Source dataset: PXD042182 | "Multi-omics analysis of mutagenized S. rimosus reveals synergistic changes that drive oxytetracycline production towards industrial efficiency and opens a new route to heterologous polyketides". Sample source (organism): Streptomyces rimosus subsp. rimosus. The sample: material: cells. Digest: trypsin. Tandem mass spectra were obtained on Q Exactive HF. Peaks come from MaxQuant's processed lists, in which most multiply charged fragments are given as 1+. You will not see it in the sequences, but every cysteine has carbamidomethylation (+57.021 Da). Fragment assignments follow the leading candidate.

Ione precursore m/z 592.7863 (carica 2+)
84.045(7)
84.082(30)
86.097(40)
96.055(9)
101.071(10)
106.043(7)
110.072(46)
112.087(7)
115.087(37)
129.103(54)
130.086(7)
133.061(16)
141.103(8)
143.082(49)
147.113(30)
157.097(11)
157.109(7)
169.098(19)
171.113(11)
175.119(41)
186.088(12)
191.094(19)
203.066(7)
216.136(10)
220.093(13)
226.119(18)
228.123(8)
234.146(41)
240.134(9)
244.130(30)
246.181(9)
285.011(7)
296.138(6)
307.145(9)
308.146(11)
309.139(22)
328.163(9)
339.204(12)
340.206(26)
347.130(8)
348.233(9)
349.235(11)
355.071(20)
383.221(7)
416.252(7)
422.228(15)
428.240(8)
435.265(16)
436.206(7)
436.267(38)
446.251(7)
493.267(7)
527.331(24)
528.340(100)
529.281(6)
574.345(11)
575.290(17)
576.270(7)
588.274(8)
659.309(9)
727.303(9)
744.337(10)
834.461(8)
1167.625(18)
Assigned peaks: y1 (133.061), y2 (220.093), y7 (744.337), b2 (143.082), b4 (328.163), y2-NH3 (203.066), y7-NH3 (727.303), a2 (115.087), internal-SHA (296.138), imm(Q-NH3) (84.045), imm(L/I) (86.097), imm(Q) (101.071), imm(H) (110.072)
Matches:
- AAANLQSHATSN | leaning, 70%